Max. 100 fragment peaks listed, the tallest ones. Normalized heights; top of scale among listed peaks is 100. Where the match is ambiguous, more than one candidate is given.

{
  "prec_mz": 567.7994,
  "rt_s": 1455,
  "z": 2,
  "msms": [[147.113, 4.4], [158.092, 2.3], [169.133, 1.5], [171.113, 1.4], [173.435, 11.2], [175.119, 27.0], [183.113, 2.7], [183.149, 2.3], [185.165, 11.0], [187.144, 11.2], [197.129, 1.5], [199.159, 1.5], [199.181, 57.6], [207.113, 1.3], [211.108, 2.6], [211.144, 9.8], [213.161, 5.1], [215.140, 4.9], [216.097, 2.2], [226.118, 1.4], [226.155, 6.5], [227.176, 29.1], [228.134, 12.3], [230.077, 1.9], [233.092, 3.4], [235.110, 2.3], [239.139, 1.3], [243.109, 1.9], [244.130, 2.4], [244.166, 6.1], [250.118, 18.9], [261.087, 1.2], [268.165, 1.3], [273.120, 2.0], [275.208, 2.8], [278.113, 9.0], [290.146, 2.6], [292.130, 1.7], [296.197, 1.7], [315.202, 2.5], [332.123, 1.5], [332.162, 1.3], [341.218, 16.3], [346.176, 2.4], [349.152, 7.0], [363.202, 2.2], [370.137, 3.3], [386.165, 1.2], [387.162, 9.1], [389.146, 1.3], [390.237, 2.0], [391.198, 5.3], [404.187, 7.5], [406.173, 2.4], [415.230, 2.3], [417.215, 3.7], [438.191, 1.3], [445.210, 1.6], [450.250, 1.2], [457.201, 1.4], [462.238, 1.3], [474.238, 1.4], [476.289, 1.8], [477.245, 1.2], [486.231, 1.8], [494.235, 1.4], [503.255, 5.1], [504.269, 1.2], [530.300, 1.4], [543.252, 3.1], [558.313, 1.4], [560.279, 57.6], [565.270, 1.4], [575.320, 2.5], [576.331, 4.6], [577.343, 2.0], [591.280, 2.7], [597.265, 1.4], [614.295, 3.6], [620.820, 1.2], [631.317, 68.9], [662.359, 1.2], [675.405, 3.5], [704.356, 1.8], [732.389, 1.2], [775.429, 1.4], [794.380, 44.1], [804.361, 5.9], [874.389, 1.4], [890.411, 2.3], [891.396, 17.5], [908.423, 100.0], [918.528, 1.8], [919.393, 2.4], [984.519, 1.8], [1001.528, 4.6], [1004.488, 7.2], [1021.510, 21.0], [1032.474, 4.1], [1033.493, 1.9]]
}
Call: ILNYAGVNDR (confidence 99%)
Modified residues: none
Molecular formula: C49H79N15O16
Precursor mass error: +1.2 ppm
Explained intensity: 75%
Bonds covered: 9 of 9
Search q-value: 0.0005
Protein match: Class III stress response-related ATPase, AAA+ superfamily (clpC, Q18CA9)
Stretches of unproven order: none
What each peak is:
175.119 y1
290.146 y2
404.187 y3
503.255 y4
560.279 y5
631.317 y6
794.380 y7
908.423 y8
1021.510 y9
227.176 b2
341.218 b3
575.320 b5
158.092 y1-NH3
273.120 y2-NH3
387.162 y3-NH3
486.231 y4-NH3
543.252 y5-NH3
614.295 y6-NH3
890.411 y8-H2O
891.396 y8-NH3
1004.488 y9-NH3
199.181 a2
207.113 int YA-CO
228.134 int LN
230.077 int ND
235.110 int YA
250.118 int NY-CO
278.113 int NY
292.130 int YAG
349.152 int NYA
386.165 int GVND
391.198 int LNY
406.173 int NYAG
462.238 int LNYA

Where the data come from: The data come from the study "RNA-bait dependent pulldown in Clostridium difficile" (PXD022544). Sample species: Clostridioides difficile 630. enzyme=trypsin. Instrument used: Orbitrap Fusion. Fragmentation used: HCD.